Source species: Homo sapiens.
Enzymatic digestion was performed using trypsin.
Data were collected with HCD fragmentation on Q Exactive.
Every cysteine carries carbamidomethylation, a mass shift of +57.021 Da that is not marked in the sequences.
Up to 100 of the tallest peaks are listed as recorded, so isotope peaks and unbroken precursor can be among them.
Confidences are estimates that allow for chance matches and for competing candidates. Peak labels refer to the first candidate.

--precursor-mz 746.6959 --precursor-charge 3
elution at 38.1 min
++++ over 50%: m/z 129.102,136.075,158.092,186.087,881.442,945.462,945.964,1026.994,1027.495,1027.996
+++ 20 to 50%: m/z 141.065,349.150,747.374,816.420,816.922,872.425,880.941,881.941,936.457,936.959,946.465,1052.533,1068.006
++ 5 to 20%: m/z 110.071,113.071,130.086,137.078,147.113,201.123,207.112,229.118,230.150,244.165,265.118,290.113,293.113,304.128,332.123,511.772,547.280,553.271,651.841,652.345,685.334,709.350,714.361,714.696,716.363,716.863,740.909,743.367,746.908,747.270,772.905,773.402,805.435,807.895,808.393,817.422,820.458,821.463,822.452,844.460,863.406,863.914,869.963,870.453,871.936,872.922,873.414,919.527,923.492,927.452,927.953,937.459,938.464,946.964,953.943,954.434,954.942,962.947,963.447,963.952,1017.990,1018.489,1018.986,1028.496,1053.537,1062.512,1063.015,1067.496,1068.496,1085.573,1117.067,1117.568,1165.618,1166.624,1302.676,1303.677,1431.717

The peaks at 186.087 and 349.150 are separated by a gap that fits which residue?
The interval measures 163.063 and matches tyrosine (Y), residue mass 163.063.

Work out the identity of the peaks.
147.11 -> y1, 547.28 -> y4, 822.45 -> y6, 923.49 -> y7, 1052.53 -> y8, 1165.62 -> y9, 1302.68 -> y10, 651.84 -> y10++, 1431.72 -> y11, 716.36 -> y11++, 772.91 -> y12++, 816.42 -> y13++, 880.94 -> y14++, 945.46 -> y15++, 1026.99 -> y16++, 1062.51 -> y17++, 186.09 -> b2, 349.15 -> b3, 129.10 -> y1-H2O, 130.09 -> y1-NH3, 871.94 -> y14-H2O++, 872.43 -> y14-NH3++, 936.46 -> y15-H2O++, 1017.99 -> y16-H2O++, 1018.49 -> y16-NH3++, 332.12 -> b3-NH3, 158.09 -> a2, 201.12 -> int SL, 265.12 -> int YE-CO, 293.11 -> int YE, 110.07 -> imm(H), 136.08 -> imm(Y), 137.08 -> imm(Y) 13C, 652.35 -> y10++ 13C, 716.86 -> y11++ 13C, 773.40 -> y12++ 13C, 816.92 -> y13++ 13C, 817.42 -> y13++ 13C2, 872.92 -> y14-NH3++ 13C, 881.44 -> y14++ 13C, 881.94 -> y14++ 13C2, 936.96 -> y15-H2O++ 13C, 937.46 -> y15-H2O++ 13C2, 945.96 -> y15++ 13C, 946.47 -> y15++ 13C2, 946.96 -> y15++ 13C3, 1018.99 -> y16-NH3++ 13C, 1027.50 -> y16++ 13C, 1028.00 -> y16++ 13C2, 1028.50 -> y16++ 13C3, 1053.54 -> y8 13C, 1063.02 -> y17++ 13C, 1166.62 -> y9 13C, 1303.68 -> y10 13C

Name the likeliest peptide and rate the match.
NAYEESLEHLETFKREN[Deamidated]K (0.98)

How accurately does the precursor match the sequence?
The deviation from the calculated m/z of 746.6940 is +2.6 ppm.